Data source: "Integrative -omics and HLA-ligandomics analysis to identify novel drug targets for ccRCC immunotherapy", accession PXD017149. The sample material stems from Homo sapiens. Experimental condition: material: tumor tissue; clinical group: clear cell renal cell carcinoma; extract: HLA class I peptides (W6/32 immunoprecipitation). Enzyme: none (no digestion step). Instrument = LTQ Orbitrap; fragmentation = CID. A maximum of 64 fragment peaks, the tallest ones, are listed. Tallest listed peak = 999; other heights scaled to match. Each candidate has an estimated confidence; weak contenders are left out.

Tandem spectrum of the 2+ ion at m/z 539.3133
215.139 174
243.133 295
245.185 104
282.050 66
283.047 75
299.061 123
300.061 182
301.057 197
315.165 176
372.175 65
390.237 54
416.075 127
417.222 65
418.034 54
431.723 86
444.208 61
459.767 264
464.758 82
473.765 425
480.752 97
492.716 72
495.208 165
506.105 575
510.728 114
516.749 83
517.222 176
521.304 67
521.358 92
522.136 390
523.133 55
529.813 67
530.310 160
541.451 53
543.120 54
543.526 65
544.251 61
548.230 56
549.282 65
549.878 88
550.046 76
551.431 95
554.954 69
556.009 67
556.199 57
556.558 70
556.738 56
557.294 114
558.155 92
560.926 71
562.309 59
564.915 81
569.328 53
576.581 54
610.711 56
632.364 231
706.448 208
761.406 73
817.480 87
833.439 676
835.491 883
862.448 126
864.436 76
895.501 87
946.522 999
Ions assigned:
245.185 y2
706.448 y6
835.491 y7
243.133 b2
372.175 b3
557.294 b5
833.439 b7
417.222 b7^2
946.522 b8
473.765 b8^2
817.480 y7-H2O
464.758 b8-H2O^2
215.139 a2
530.310 p-H2O^2
315.165 internal-EGK
390.237 internal-YLI
444.208 internal-EEGK
ID: LEEGKYLIL, near certain
Modifications: none
Elemental formula: C51H84N10O15
Calculated mass: 1076.6118 Da
Precursor error: +0.3 ppm
Protein: Eukaryotic translation initiation factor 3 subunit D (EIF3D, O15371)
Residues: 501-509
Protein's organism: Homo sapiens
Neutral mass: 1076.612 Da
Residues the ladder does not order: L1-E2, G4-K5, Y6-L7